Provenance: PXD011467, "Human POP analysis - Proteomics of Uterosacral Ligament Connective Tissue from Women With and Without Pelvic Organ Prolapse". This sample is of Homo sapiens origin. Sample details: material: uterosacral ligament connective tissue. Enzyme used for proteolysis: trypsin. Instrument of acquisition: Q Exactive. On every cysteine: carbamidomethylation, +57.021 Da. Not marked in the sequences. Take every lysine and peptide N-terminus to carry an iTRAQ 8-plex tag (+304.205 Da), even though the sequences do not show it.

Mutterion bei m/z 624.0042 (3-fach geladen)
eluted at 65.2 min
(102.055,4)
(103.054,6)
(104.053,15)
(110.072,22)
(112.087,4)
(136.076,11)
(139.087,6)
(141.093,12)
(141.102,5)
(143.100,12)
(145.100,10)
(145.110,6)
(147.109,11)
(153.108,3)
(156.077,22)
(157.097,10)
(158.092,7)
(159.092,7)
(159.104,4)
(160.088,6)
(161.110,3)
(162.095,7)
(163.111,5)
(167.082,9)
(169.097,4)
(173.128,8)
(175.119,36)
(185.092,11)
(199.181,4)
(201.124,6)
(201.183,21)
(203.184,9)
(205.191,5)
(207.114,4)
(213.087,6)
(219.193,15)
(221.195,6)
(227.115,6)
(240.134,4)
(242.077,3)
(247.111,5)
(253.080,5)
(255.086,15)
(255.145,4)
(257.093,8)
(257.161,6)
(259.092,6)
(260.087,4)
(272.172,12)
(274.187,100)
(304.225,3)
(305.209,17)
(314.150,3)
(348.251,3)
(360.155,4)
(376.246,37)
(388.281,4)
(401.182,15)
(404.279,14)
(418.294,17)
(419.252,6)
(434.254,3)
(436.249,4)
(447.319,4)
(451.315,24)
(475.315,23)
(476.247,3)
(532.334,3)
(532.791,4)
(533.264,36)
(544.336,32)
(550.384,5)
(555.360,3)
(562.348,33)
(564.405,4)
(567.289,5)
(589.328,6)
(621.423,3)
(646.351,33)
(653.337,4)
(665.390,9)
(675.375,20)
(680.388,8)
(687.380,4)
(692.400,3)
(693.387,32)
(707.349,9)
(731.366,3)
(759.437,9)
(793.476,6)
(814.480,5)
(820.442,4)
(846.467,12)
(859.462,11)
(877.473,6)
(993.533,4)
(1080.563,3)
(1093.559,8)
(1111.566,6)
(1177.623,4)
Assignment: AVSMPSFSILGSDVR
Confidence: 0.99
Next best: none found
Modifications: only the fixed ones; Molecular formula: C75[13C]7H136N21[15N]O25S; Calculated monoisotopic mass: 1868.9973 Da; Mass error: -3.5 ppm; Bond coverage: 13 of 14; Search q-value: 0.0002; Source protein: Apolipoprotein B-100 (APOB, P04114); Position in protein: 3277-3291; Neutral mass: 1868.991 Da; Order not fixed by the main ion series: S12-D13
Peak assignments: 104.053 immonium M; 112.087 immonium R-NH3; 157.097 PS-CO internal; 158.092 y1-NH3+; 167.082 PS-H2O internal; 173.128 SI-CO internal; 175.119 y1+; 185.092 PS internal; 201.124 SI internal; 242.077 GSD-H2O internal; 257.161 y2-NH3+; 260.087 GSD internal; 274.187 y2+; 348.251 a1+; 376.246 b1+; 447.319 a2+; 475.315 b2+; 476.247 y4+; 533.264 y5+; 544.336 b3-H2O+; 562.348 b3+; 646.351 y6+; 665.390 a4+; 675.375 b4-H2O+; 693.387 b4+; 759.437 y7+; 846.467 y8+; 859.462 b6-H2O+; 877.473 b6+; 993.533 y9+; 1080.563 y10+; 1093.559 b8-H2O+; 1111.566 b8+; 1177.623 y11+